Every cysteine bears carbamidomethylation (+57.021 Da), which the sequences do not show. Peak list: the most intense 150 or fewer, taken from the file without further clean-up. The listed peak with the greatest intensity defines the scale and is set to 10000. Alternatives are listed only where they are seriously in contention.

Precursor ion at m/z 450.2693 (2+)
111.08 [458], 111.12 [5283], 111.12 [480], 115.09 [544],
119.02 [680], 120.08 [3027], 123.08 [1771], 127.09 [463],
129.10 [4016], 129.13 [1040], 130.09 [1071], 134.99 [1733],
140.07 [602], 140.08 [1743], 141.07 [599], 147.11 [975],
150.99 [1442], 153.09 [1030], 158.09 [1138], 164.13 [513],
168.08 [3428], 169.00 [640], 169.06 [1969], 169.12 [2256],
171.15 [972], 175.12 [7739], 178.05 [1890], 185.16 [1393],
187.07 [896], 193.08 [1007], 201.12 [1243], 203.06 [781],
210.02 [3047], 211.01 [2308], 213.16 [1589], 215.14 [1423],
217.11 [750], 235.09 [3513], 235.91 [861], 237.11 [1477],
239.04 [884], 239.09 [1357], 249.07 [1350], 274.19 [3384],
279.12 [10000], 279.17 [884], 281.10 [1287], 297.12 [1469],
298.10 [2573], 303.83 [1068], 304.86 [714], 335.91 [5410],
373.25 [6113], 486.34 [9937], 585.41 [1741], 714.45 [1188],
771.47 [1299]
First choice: QGEVLVVR
Assignment confidence: 0.99
Mods: none | Elemental formula: C39H70N12O12 | Monoisotopic mass: 898.5236 Da | Share of listed intensity explained: 35% | Protein match: Uncharacterized protein (Synpcc7942_2281, Q31KV8) | Residues: 225-232 | Stretches of unproven order: none
Peak assignments: y4 = 486.34; y1 = 175.12; y3 = 373.25; b2-H2O = 168.08; y2 = 274.19; b3-NH3 = 298.10; b2-NH3 = 169.06; y5 = 585.41; b3-H2O = 297.12; y7 = 771.47; y6 = 714.45; a2 = 158.09

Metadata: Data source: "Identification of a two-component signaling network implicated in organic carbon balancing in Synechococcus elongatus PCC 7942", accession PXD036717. The sample was sourced from Synechococcus elongatus PCC 7942 = FACHB-805. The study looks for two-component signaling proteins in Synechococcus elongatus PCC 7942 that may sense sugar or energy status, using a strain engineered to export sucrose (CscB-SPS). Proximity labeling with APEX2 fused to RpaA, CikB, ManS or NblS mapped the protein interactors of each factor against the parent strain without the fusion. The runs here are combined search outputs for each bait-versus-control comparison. The digesting enzyme was trypsin. Spectrometer: Q Exactive. Fragment m/z values are singly charged equivalents where a charge could be assigned, and as recorded otherwise.